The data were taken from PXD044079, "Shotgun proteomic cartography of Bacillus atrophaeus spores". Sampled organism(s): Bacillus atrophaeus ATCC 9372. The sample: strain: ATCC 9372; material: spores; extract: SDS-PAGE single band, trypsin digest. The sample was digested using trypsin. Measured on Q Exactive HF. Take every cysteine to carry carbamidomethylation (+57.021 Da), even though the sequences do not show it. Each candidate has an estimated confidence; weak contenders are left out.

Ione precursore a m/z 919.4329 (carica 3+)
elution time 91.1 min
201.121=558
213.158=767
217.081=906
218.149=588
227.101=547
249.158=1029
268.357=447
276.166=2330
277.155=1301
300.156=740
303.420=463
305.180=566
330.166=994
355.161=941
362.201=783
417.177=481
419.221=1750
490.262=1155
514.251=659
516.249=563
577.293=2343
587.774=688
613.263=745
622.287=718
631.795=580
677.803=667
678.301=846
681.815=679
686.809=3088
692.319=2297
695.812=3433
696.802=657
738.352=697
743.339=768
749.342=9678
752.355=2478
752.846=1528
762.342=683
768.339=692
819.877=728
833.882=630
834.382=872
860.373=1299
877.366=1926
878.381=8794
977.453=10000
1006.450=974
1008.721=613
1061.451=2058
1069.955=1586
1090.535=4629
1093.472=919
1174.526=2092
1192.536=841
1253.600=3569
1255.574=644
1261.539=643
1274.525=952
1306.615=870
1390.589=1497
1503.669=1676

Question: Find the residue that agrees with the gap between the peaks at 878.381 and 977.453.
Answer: Difference 99.072, in line with valine (V) (residue mass 99.068).

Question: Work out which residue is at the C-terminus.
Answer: K = lysine.

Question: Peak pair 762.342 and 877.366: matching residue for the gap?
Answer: The spacing comes out at 115.024. That corresponds to aspartate (D), residue mass 115.027.

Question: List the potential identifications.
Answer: LADCSSKDPSISELYIVEGDSAGGSAK
Confidence: 99%

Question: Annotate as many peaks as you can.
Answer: 201.121: y2-NH3+, 213.158: IV internal, 217.081: SE internal, 218.149: y2+, 249.158: LY-CO internal, 277.155: LY internal, 300.156: b3+, 305.180: y3+, 330.166: ISE internal, 362.201: y4+, 419.221: y5+, 490.262: y6+, 514.251: PSISE internal, 577.293: y7+, 587.774: b11++, 622.287: b12-H2O++, 686.809: b13-H2O++, 692.319: y8+, 695.812: b13++, 743.339: b14-H2O++, 749.342: y9+, 752.355: b14++, 762.342: b7+, 833.882: b15++, 834.382: b15++ isotope, 860.373: y10-H2O+, 877.366: b8+, 878.381: y10+, 977.453: y11+, 1061.451: b10+, 1090.535: y12+, 1174.526: b11+, 1253.600: y13+, 1390.589: b13+

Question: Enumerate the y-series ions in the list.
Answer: y2, y3, y4, y5, y6, y7, y8, y9, y10, y11, y12 and y13.